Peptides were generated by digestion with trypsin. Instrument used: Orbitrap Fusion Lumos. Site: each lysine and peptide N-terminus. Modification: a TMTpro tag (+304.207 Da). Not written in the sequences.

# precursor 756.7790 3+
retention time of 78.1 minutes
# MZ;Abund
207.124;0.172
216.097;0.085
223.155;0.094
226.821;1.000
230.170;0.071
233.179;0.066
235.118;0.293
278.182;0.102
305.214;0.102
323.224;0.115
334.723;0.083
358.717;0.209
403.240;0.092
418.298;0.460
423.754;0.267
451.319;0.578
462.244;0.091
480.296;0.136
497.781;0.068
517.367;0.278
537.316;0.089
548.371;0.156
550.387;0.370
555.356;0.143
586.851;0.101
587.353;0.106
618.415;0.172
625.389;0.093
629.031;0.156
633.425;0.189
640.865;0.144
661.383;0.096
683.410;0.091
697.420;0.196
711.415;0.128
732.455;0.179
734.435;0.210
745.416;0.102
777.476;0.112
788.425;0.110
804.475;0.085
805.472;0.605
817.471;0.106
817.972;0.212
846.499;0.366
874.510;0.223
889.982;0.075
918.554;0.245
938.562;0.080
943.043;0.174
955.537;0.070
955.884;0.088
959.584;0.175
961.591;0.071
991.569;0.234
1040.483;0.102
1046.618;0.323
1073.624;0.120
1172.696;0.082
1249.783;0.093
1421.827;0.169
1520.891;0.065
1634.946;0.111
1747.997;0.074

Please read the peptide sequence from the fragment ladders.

Precursor neutral mass is 2267.315 Da (m/z 756.7790, charge state 3+).

y ions: C-terminus first, starting mass water plus a proton (19.018):
y1 451.319: +432.301 = K(+304.21)
y2 550.387: +99.068 = V
y3 697.420: +147.033 = M(+15.99)
From the last y ion up to MH+: 1570.90 = residues not identified by this step

From the N-terminus, the b series, with one proton (1.007) as its origin:
b1 418.298: +417.291 = L/I with the terminal +304.21
b2 517.367: +99.069 = V
b3 618.415: +101.048 = T
b4 732.455: +114.040 = N
b5 846.499: +114.044 = N
b6 959.584: +113.085 = L/I
b7 1073.624: +114.040 = N
b8 1172.696: +99.072 = V

The complement of y 697.420 lies 399.21 from b 1172.696: residues not identified by this step

Putting the steps together: LVTNNLNV(399.21 Da)M[Oxidation]VK. This is not a full sequence. I and L are not distinguished.

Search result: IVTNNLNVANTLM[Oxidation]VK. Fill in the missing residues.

- ANTL: calculated 399.212, observed 399.21
Total: 2267.317 Da calculated, 2267.315 Da from the precursor.

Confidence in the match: 99%
Peak identities: 305.21 -> tag ion; 418.30 -> b1; 451.32 -> y1; 517.37 -> b2; 550.39 -> y2; 618.42 -> b3; 633.43 -> y3-CH4SO; 697.42 -> y3; 732.46 -> b4; 846.50 -> b5; 959.58 -> b6; 1073.62 -> b7; 1172.70 -> b8